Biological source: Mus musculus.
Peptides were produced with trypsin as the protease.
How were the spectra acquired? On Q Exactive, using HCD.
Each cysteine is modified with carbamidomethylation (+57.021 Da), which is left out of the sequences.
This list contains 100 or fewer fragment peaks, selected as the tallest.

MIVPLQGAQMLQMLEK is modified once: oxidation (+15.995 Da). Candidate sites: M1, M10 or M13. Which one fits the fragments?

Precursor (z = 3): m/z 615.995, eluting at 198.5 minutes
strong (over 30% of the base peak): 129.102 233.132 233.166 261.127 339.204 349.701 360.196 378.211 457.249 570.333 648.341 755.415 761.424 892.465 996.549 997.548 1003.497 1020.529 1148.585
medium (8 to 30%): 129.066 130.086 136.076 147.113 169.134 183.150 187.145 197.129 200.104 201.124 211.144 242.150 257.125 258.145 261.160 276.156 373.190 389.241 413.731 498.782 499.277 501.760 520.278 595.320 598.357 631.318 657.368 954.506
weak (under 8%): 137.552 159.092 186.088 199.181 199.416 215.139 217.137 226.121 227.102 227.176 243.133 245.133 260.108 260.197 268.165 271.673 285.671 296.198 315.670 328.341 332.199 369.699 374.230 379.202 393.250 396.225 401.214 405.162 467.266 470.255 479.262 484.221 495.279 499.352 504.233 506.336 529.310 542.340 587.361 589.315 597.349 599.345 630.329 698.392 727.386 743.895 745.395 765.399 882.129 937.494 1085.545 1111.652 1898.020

The site is M1, that is, M(ox)IVPLQGAQMLQMLEK. b2 at 261.127, b3 at 360.196 and y7 at 892.465: consistent with M1, not with M10. The signal assigned to b3 at 360.196, y6 at 761.424 and y7 at 892.465 is compatible with M1 and not with M13.

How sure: confident
Ions assigned: 360.196 -> b3 | 892.465 -> y7 | 761.424 -> y6 | 261.127 -> b2 | 755.415 -> b7 | 1020.529 -> y8 | 129.102 -> y1-H2O | 648.341 -> y5 | 570.333 -> b5 | 1148.585 -> y10 | 339.204 -> internal PLQ | 233.132 -> a2 | 457.249 -> b4 | 1003.497 -> y8-NH3 | 954.506 -> b9 | 501.760 -> y8-H2O 2+ | 520.278 -> y4 | 147.113 -> y1 | 631.318 -> y5-NH3 | 276.156 -> y2 | 258.145 -> y2-H2O | 373.190 -> internal QML | 389.241 -> y3 | 129.066 -> internal GA | 595.320 -> internal PLQGAQ | 257.125 -> internal QGA | 242.150 -> internal LQ | 130.086 -> y1-NH3 | 200.104 -> internal AQ | 183.150 -> internal PL-CO | 197.129 -> b2-CH4SO | 211.144 -> internal PL | 504.233 -> internal MLQM | 296.198 -> b3-CH4SO | 396.225 -> internal PLQG | 506.336 -> b5-CH4SO | 1085.545 -> b10 | 698.392 -> b6 | 243.133 -> internal LE | 393.250 -> b4-CH4SO | 630.329 -> y5-H2O | 743.895 -> y13 2+ | 542.340 -> a5 | 260.108 -> internal QM | 217.137 -> internal ML-CO | 245.133 -> internal ML | 186.088 -> internal QG | 215.139 -> internal LE-CO | 332.199 -> a3 | 315.670 -> y5-H2O 2+
Likely also present: FLEVIKPFCVILPEIQKPER/4 at m/z 614.60, with 261.160 -> b2 | 401.214 -> y3 | 529.310 -> y4 | 657.368 -> y5 | 996.549 -> y8